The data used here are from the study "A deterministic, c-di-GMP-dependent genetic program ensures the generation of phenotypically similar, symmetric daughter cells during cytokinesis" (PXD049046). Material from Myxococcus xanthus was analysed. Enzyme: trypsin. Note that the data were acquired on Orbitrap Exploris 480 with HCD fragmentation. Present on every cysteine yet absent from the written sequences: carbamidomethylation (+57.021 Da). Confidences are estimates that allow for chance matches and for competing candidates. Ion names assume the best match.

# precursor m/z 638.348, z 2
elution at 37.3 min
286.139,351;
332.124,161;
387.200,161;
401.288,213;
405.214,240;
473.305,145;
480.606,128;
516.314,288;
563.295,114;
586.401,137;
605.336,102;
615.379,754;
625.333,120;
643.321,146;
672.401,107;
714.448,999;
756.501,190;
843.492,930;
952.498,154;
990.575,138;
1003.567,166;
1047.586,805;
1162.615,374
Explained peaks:
b3: 286.139
y3: 401.288
y4: 516.314
y5: 615.379
b6-H2O: 643.321
y6: 714.448
y7: 843.492
y8: 990.575
y9: 1047.586
y10: 1162.615
Top candidate: LDGFEVVDILR
Estimated probability: 99%
Elemental formula: C58H94N14O18
Intensity explained: 72%
Bond coverage: 8 of 10
Neutral mass: 1274.681 Da